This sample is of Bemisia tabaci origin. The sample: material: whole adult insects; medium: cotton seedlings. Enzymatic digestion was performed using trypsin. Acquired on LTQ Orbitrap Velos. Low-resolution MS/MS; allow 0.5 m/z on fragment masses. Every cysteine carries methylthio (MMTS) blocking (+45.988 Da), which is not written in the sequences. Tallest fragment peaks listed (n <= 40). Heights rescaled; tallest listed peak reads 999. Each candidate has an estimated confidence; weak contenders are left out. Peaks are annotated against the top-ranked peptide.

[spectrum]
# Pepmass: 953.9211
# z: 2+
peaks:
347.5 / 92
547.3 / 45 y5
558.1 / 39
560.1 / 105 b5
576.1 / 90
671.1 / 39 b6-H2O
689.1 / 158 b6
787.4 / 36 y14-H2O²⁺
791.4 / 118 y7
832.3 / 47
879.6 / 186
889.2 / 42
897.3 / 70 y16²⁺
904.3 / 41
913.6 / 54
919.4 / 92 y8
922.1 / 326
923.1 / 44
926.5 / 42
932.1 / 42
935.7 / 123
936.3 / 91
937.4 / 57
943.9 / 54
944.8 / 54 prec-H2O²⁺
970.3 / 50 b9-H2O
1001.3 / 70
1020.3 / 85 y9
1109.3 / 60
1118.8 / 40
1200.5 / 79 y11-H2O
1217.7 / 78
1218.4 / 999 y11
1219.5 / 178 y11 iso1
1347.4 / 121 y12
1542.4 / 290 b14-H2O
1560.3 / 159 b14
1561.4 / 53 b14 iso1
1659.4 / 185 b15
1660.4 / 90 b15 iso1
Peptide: (+42.01)-ADSDEEPTTQDETVVTK (confident, 99%)
Modified residues: acetylation on the N-terminus; Chemical formula: C77H123N19O37; Calculated mass: 1905.8327 Da; Precursor error: -2.7 ppm; Explained intensity: 65%; Protein match: Peptidase M24 domain-containing protein (BEMITA_LOCUS7304, A0A9P0ADD1); Location: 2-18; Species: Bemisia tabaci; Neutral mass: 1905.828 Da; Residues the ladder does not order: D2-E5, P7-T8, D11-E12, T13-V14, T16-K17